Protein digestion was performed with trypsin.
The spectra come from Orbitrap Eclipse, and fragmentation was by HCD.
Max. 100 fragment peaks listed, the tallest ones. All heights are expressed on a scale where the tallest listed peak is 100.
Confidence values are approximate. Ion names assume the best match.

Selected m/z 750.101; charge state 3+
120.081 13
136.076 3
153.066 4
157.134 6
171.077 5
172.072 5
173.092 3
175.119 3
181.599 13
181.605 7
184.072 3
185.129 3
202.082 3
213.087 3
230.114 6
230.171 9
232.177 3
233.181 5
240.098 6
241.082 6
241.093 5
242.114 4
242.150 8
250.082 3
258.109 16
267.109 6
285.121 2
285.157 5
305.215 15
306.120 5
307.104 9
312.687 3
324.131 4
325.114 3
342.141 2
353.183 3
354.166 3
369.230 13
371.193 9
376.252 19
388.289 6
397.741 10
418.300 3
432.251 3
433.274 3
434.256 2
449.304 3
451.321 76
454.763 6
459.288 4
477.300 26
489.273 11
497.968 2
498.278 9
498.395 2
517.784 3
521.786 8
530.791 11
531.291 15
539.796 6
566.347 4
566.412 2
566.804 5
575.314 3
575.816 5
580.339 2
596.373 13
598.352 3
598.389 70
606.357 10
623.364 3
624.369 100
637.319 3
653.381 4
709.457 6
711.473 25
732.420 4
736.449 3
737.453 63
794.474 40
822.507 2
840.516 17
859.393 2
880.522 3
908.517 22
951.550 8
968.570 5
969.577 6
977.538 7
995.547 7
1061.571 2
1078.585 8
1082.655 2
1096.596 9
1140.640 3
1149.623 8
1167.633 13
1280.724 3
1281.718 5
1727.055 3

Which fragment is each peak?
- 451.321: y1 +K[+304.2071]
- 598.389: y2 +F
- 711.473: y3 +L
- 840.516: y4 +E
- 968.570: y5 +Q
- 376.252: b1 +[+304.2071]-A
- 477.300: b2 +T
- 624.369: b3 +F
- 737.453: b4 +I
- 794.474: b5 +G
- 908.517: b6 +N
- 995.547: b7 +S
- 1096.596: b8 +T
- 1167.633: b9 +A
- 1280.724: b10 +I
- 822.507: y4-H2O
- 951.550: y5-NH3
- 459.288: b2-H2O
- 606.357: b3-H2O
- 977.538: b7-H2O
- 1078.585: b8-H2O
- 1149.623: b9-H2O
- 449.304: a2
- 596.373: a3
- 709.457: a4
- 880.522: a6
- 157.134: internal AI-CO
- 172.072: internal GN
- 173.092: internal TA
- 184.072: internal NS-H2O
- 185.129: internal AI
- 202.082: internal NS
- 230.114: internal QE-CO
- 240.098: internal QE-H2O
- 242.150: internal IQ
- 258.109: internal QE
- 285.157: internal IGN
- 353.183: internal IQE-H2O
- 371.193: internal IQE
- 120.081: imm F
- 305.215: whole tag

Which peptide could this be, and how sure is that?
[+304.2071]-ATFIGNSTAIQELFK[+304.2071]
Est. probability: 0.99
Competing matches: none